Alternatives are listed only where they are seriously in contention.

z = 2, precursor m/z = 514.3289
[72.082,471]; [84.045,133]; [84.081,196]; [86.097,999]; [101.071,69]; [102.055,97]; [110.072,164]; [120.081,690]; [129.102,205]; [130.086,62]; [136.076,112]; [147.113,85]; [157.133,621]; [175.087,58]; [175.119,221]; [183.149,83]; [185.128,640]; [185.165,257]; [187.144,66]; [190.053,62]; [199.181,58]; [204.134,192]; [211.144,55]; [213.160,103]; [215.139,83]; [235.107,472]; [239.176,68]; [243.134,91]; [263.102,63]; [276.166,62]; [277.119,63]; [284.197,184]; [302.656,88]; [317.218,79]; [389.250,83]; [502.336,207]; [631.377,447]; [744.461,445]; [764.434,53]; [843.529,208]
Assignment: ALVIEIITR 0.99
Modified residues: none; Formula: C47H86N12O13; Calculated mass: 1026.6437 Da; Explained intensity: 65%; Observed mass: 1026.643 Da; Order taken from the database: A1-L2
What each peak is: imm. V = 72.082; imm. E-18 = 84.045; imm. L/I = 86.097; imm. E = 102.055; a2 = 157.133; y1 = 175.119; b2 = 185.128; internal LV-28 = 185.165; internal IT-28 = 187.144; internal LV = 213.160; internal IT = 215.139; internal IE = 243.134; y2 = 276.166; b3 = 284.197; y3 = 389.250; y4 = 502.336; y5 = 631.377; y6 = 744.461; y7 = 843.529

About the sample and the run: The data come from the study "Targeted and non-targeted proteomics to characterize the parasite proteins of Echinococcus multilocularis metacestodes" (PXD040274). The sample under study is from Echinococcus multilocularis. Sample conditions: material: metacestode vesicle tissue; method: nanoLC C18, Q Exactive, data-dependent label-free. The protein sample was treated with trypsin for digestion. Fragmentation: HCD.